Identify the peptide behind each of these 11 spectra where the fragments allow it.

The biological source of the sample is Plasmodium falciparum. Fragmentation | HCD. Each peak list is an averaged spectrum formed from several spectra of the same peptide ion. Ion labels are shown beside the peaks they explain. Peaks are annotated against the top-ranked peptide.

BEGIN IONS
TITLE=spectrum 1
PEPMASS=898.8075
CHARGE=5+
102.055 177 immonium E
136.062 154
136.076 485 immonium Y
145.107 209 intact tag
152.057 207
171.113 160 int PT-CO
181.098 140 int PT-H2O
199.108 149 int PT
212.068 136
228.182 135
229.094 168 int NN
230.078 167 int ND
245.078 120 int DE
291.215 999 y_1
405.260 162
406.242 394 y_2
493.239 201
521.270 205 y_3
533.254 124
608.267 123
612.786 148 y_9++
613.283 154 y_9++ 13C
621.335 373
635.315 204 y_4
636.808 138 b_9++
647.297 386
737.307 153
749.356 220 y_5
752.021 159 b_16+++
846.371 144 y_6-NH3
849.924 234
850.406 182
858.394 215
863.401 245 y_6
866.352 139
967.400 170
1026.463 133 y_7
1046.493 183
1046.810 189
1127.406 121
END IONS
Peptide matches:
  (itraq4)-DNNDGK(itraq4)NPEHNDDNNK(itraq4)PNDNLTNDEPTYNNNDDK(itraq4): high
Order taken from the database: D1-E9, H10-K16, P17-E25, P26-T27

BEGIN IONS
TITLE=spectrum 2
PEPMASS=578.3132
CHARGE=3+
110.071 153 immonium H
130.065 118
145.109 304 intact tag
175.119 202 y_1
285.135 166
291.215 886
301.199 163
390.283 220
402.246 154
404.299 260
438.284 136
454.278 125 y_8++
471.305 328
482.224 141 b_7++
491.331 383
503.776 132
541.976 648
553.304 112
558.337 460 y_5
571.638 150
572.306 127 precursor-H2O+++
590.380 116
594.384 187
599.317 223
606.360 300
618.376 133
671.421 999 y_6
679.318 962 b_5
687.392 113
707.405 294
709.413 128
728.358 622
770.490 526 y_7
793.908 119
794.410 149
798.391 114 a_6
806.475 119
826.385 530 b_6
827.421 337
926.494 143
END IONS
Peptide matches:
  (itraq4)-FQSGDFHVINGVLR: high
Order taken from the database: F1-D5, N10-L13

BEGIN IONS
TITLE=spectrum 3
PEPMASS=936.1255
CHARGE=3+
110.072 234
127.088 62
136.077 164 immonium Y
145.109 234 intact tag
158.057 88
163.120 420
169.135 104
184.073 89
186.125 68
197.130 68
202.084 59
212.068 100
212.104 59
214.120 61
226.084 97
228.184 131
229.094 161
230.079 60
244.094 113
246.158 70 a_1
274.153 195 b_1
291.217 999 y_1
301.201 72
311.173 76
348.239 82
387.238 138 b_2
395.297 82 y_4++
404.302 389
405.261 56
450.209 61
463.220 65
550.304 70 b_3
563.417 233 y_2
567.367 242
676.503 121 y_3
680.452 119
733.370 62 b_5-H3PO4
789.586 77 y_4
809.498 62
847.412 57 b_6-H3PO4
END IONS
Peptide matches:
  (itraq4)-EIYS(ph)NNSENVQGDNNDIIK(itraq4)K(itraq4): moderate
  (itraq4)-EIYSNNS(ph)ENVQGDNNDIIK(itraq4)K(itraq4): very low

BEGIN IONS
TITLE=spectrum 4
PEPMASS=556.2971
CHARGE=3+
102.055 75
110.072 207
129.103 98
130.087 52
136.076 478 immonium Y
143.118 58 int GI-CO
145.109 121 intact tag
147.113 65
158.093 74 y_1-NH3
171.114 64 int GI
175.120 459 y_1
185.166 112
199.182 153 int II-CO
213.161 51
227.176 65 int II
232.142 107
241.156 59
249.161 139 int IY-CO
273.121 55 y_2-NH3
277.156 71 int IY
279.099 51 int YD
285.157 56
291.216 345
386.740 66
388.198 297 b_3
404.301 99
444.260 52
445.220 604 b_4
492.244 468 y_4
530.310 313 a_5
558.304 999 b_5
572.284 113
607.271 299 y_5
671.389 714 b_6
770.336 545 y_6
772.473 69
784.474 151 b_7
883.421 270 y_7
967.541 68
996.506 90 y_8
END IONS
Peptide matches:
  (itraq4)-GADGIIIIYDTTDR: very high
Order taken from the database: G1-D3, T11-D13

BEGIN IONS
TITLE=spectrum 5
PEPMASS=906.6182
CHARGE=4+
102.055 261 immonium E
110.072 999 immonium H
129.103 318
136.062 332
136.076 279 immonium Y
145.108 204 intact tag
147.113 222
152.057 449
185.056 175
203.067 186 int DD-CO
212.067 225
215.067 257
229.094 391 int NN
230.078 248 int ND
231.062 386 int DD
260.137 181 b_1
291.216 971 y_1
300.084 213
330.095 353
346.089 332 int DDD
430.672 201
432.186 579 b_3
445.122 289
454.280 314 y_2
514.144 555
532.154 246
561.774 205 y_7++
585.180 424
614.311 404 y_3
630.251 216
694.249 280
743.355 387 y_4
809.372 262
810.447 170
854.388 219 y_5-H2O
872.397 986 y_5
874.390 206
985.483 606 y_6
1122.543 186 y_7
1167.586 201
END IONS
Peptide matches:
  (itraq4)-DGDM(ox)NGHNNNNNDNNNIDDDEHIEEC(cam)YK(itraq4): high
Order taken from the database: G2-D3, M4-E21

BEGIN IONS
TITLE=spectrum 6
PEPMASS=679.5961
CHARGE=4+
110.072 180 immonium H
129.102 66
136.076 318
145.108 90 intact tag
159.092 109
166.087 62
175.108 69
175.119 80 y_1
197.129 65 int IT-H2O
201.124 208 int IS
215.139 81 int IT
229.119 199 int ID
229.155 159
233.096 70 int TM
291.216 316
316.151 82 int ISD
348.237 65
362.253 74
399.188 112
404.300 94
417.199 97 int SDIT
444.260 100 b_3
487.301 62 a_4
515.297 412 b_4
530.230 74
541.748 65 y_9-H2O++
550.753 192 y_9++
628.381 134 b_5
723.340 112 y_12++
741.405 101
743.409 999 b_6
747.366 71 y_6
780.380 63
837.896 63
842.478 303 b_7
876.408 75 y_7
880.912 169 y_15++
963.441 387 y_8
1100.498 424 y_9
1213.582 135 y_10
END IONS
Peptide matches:
  (itraq4)-ELGAIDVISDITMIHSENEEISR: very high
Order taken from the database: E1-G3, S9-I11, T12-M13, N18-S22

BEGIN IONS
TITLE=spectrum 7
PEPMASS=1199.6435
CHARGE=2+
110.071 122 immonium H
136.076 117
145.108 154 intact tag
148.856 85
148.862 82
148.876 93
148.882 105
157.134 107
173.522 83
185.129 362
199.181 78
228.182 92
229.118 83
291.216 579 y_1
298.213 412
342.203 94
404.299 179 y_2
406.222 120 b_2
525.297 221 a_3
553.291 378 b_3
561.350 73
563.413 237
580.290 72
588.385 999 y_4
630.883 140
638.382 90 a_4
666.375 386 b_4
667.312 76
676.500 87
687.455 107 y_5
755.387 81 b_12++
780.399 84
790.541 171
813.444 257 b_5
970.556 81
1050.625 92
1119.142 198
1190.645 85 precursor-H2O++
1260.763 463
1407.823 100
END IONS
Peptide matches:
  (itraq4)-FNFLFHTASSNVW(ox)VPSIK(itraq4): very high
Source protein: Plasmepsin III (PMIII, Q8IM15)
Order taken from the database: F1-N2, H6-V12, P15-S16

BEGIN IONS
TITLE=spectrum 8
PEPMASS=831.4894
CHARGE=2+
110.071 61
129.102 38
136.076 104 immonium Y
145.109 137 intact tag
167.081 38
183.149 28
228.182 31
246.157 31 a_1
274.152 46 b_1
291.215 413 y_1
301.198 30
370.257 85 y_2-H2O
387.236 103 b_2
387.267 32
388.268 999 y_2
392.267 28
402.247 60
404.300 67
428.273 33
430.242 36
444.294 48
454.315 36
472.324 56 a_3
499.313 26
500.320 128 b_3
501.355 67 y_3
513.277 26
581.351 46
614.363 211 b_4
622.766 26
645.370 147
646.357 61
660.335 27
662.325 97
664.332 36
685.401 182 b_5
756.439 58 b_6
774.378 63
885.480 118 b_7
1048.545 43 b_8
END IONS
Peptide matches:
  (itraq4)-ELLNAAEYIIPK(itraq4): very high
Order taken from the database: none

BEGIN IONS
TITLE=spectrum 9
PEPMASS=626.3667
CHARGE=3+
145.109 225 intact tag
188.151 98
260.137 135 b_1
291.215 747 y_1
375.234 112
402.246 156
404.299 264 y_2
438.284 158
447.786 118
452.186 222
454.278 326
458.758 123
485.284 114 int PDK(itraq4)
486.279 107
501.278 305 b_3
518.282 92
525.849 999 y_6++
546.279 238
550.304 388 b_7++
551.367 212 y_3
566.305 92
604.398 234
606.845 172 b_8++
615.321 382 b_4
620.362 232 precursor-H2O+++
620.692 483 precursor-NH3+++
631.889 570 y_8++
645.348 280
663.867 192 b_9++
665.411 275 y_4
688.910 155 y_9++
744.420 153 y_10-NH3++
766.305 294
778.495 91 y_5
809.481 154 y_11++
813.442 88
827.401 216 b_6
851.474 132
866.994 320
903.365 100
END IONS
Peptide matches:
  (itraq4)-DLQNPDK(itraq4)INFIK(itraq4): very high
Order taken from the database: L2-Q3, P5-D6

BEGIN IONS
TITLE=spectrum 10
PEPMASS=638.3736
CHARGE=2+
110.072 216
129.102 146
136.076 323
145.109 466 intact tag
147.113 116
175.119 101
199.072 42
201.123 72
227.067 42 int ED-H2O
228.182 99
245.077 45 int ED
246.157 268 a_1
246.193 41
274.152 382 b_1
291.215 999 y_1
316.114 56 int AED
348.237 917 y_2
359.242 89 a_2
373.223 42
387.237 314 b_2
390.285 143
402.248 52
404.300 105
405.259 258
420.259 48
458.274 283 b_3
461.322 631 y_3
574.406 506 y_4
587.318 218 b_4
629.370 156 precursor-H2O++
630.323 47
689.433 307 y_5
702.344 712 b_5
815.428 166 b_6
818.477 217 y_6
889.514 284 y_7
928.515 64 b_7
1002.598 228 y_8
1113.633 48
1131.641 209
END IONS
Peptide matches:
  (itraq4)-ELAEDILGK(itraq4): very high
Order taken from the database: none

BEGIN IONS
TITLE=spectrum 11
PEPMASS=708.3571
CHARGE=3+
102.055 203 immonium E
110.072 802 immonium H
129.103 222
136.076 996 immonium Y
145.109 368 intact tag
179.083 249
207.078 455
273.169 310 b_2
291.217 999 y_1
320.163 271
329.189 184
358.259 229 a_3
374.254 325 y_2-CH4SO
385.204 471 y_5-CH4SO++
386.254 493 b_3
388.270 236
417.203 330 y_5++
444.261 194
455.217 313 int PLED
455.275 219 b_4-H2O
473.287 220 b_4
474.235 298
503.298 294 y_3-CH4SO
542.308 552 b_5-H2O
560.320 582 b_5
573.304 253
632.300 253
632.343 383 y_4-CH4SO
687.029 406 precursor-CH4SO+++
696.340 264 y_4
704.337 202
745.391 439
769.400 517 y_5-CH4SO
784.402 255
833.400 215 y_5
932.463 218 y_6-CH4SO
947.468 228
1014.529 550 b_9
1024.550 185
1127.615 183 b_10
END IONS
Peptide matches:
  (itraq4)-GALSSPLEDLYHEEM(ox)K(itraq4): very high
Source protein: Falcilysin (FLN, Q76NL8)
Order taken from the database: G1-A2, P6-D9, E13-M15